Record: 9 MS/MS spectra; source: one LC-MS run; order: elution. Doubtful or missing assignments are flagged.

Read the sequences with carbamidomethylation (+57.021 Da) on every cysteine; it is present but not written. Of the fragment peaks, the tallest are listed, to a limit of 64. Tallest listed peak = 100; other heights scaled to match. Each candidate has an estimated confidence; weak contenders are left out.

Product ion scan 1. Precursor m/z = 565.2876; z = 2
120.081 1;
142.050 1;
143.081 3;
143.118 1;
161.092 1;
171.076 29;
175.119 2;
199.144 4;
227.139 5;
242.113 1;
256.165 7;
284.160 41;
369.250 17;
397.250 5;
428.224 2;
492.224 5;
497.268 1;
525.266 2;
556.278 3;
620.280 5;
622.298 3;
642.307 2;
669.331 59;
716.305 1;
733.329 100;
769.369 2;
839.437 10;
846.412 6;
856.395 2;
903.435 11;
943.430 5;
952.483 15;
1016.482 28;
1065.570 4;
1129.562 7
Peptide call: IP[Oxidation]GLP[Oxidation]GAP[Oxidation]GM[Oxidation]R
Match confidence: 0.75
Close rivals: anything else, probability 0.25
Matched peaks:
int(P[Oxidation]G-CO)	143.081
int(P[Oxidation]G)	171.076
y1	175.119
a2	199.144
b2	227.139
int(P[Oxidation]GA)	242.113
a3	256.165
b3	284.160
y4-CH4SO	428.224
y4	492.224
int(P[Oxidation]GLP[Oxidation]GA)	525.266
parent-H2O 2+	556.278
y6	620.280
y7-CH4SO	669.331
y7-NH3	716.305
y7	733.329
y9-CH4SO	839.437
y8	846.412
y9	903.435
y10-CH4SO	952.483
y10	1016.482
parent	1129.562

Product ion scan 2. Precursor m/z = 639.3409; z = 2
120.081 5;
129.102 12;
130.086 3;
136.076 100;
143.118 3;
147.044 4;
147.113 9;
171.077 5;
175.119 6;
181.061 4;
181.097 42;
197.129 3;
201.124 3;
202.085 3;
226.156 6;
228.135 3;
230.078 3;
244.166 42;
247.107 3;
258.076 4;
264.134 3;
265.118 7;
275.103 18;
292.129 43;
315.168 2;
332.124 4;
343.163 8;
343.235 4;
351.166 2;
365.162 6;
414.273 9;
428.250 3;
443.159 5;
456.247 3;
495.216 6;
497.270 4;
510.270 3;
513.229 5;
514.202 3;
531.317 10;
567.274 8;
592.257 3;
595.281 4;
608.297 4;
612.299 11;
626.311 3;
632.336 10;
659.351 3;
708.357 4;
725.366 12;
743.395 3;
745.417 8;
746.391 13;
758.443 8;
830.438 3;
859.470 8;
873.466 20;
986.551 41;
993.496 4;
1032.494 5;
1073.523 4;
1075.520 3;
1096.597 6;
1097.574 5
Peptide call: YQIN[Deamidated]NISTVPK
Match confidence: 0.98
Modified residues: deamidation on N4
Chemical formula: C57H92N14O19
Matched intensity: 58%
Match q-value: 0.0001
Matched peaks:
y1-H2O	129.102
y1-NH3	130.086
imm(Y)	136.076
y1	147.113
int(VP)	197.129
int(IS)	201.124
y2-H2O	226.156
int(NI)	228.135
int(N[Deamidated]N)	230.078
y2	244.166
a2	264.134
b2-NH3	275.103
b2	292.129
int(NIS)	315.168
int(IN[Deamidated]N)	343.163
y3	343.235
int(IN[Deamidated]NI)	456.247
y5	531.317
y7	758.443
y8	873.466
y9	986.551
y10-H2O	1096.597

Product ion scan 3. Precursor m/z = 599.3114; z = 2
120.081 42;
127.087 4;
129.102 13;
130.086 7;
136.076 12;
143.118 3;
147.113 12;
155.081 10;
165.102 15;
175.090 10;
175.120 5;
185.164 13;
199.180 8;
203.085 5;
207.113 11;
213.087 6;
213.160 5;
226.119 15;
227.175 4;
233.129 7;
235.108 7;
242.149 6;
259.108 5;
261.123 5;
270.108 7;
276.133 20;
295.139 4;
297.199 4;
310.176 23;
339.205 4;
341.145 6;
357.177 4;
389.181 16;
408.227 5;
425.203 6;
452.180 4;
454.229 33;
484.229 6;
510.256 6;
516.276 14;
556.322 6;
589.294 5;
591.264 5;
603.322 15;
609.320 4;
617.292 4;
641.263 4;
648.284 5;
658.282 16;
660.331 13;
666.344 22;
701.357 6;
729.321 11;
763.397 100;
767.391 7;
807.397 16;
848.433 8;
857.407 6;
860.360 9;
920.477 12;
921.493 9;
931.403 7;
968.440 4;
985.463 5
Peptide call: LVQAFQ[Deamidated]FTDK
Match confidence: 0.65
Close rivals: anything else, probability 0.35
Matched peaks:
imm(F)	120.081
y1-H2O	129.102
y1-NH3	130.086
y1	147.113
a2	185.164
b2	213.160
y8-H2O 2+	484.229
y4	510.256
y7	857.407
y8-NH3	968.440
y8	985.463

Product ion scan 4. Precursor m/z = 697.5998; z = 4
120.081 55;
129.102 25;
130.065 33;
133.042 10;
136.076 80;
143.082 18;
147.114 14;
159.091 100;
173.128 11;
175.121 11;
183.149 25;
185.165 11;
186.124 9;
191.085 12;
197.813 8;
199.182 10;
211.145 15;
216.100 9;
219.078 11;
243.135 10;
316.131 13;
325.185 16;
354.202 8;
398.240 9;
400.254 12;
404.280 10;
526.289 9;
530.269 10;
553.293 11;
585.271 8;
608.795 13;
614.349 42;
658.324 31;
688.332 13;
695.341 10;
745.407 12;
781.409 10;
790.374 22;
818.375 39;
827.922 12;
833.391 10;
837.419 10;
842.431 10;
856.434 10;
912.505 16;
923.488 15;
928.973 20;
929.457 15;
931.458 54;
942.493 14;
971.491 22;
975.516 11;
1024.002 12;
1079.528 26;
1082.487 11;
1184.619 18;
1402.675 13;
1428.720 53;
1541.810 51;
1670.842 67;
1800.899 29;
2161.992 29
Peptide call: SMGGKEDLIWELLNQAQEHFGK[Methyl]DK
Match confidence: 0.30
Close rivals: SMGGKEDLIWELLNQAQEHFGKD[Methyl]K, probability 0.05; anything else, probability 0.65
The peaks do not settle the modification site.
Matched peaks (best match):
imm(F)	120.081
y1-H2O	129.102
y1	147.114
imm(W)	159.091
int(GK)	186.124
a2	191.085
b2	219.078
int(EL)	243.135
int(WE)	316.131
y11 2+	658.324
y6	745.407
a8	790.374
b8	818.375
y7-H2O	856.434
y15 2+	928.973
b9	931.458
y12	1428.720
y13	1541.810
y14	1670.842

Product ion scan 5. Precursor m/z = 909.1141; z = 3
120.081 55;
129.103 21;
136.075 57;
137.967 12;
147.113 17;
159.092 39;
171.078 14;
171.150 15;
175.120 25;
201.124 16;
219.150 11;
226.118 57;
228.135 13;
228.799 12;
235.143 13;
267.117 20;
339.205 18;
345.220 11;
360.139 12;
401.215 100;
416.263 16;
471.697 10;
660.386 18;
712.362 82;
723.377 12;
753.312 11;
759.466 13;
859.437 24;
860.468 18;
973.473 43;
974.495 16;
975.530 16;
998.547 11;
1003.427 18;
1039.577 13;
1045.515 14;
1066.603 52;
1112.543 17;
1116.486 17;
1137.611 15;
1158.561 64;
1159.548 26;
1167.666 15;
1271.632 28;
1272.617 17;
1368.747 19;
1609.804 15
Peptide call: MYSYVTEELPQLINANFPVDPQ[Deamidated]R
Match confidence: 0.90
Modified residues: deamidation on Q22
Chemical formula: C123H185N29O39S
Matched intensity: 57%
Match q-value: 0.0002
Matched peaks:
imm(F)	120.081
imm(Y)	136.075
y1	175.120
int(VT)	201.124
int(PQ)	226.118
int(IN)	228.135
a2	267.117
int(LPQ)	339.205
int(TEE)	360.139
y3	401.215
y6	712.362
y7	859.437
y8	973.473
b8	1003.427
b9	1116.486
y10	1158.561
y11	1271.632
y14	1609.804

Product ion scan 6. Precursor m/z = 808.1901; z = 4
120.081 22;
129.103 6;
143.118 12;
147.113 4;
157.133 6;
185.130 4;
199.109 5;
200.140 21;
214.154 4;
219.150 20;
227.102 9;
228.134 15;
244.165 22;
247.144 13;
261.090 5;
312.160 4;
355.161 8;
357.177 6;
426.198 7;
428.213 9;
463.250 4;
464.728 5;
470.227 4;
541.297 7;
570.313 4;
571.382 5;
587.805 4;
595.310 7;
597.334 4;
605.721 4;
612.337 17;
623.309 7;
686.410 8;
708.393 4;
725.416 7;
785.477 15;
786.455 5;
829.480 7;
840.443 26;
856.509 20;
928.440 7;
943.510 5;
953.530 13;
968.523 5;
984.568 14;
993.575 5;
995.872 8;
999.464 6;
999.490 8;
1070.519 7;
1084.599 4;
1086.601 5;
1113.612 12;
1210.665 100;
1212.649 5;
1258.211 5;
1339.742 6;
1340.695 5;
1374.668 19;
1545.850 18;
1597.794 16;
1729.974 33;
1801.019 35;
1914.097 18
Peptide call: VFPDKEVMLDAALALAAEISSK[Methyl]SPVAVQSTK
Match confidence: 0.30
Close rivals: VFPDKEVMLDAALALAAE[Methyl]ISSKSPVAVQSTK, probability 0.10; anything else, probability 0.60
The peaks do not settle the modification site.
Matched peaks (best match):
imm(F)	120.081
y1-H2O	129.103
y1	147.113
a2	219.150
b2	247.144
y4	463.250
int(PDKE)	470.227
b11 2+	623.309
y8	829.480
y15	1545.850
y17	1729.974
y18	1801.019
y19	1914.097

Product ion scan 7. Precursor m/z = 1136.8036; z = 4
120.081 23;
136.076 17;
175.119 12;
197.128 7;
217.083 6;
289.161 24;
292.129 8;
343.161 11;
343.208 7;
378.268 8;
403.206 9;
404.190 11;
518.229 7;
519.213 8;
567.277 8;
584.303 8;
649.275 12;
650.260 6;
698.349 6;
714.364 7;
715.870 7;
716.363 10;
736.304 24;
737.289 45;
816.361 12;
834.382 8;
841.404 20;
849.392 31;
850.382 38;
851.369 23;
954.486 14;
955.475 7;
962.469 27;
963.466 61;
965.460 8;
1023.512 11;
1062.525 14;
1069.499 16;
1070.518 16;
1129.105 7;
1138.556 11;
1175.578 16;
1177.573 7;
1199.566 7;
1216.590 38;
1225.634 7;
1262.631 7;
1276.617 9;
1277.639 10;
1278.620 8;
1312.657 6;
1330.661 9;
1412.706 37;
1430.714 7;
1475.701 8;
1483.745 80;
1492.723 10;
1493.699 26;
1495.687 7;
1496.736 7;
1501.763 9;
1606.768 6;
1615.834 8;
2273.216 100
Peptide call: LDNLQQEIDFLTALYQAELSQM[Oxidation]QTQISETNVILSMDN[Deamidated]NR
Match confidence: 0.70
Close rivals: LDNLQQEIDFLTALYQAELSQM[Oxidation]QTQISETNVILSMDNNR selected as M+1, probability 0.10; anything else, probability 0.20
Either deamidation, or the instrument picked a heavier isotope.
Matched peaks (best match):
imm(F)	120.081
imm(Y)	136.076
y1	175.119
int(SE)	217.083
y2	289.161
int(YQ)	292.129
b3	343.161
y3	404.190
y4	519.213
b5-NH3	567.277
b5	584.303
y5	650.260
y6	737.289
b7	841.404
y7	850.382
b8	954.486
y8	963.466
y9	1062.525
b9	1069.499
b10-NH3	1199.566
b10	1216.590
y11	1277.639
b11-NH3	1312.657
b12-H2O	1412.706
b12	1430.714
y13-H2O	1475.701
b13-H2O	1483.745
y13	1493.699
b13	1501.763
y14	1606.768

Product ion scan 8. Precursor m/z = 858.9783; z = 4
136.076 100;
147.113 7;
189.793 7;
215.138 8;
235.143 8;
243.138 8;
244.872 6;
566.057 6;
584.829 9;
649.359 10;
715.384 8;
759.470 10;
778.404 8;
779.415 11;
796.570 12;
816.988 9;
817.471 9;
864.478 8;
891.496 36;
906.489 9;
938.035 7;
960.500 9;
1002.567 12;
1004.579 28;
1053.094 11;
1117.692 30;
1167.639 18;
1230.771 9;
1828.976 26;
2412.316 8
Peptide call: ADIHLVELLYYVEELDSSLISSFPLLK[Methyl]ALK
Match confidence: 0.35
Close rivals: anything else, probability 0.65
Matched peaks:
imm(Y)	136.076
y1	147.113
b6	649.359
b12 2+	715.384
y14 2+	759.470
b7	778.404
y7	796.570
y15 2+	816.988
b8	891.496
y17 2+	938.035
y18 2+	1002.567
b9	1004.579
y10	1117.692
b10	1167.639
y11	1230.771
y21-NH3	2412.316

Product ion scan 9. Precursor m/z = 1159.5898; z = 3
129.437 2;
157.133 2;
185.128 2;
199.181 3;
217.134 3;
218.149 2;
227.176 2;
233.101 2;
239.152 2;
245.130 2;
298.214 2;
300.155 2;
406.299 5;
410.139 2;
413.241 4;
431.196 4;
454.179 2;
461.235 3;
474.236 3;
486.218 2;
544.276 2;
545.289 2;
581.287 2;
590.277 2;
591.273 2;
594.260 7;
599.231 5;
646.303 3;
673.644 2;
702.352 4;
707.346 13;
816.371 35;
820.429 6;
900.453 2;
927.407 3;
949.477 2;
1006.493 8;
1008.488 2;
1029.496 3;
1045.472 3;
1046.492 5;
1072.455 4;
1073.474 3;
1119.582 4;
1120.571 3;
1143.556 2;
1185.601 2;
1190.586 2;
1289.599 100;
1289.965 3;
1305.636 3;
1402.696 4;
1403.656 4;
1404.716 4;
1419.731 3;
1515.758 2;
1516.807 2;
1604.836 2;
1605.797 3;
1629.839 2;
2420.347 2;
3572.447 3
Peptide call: none found

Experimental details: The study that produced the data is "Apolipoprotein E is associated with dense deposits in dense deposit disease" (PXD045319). The sample under study is from Homo sapiens. The sample: material: laser-microdissected glomeruli (FFPE kidney biopsy). Digestion was done with trypsin.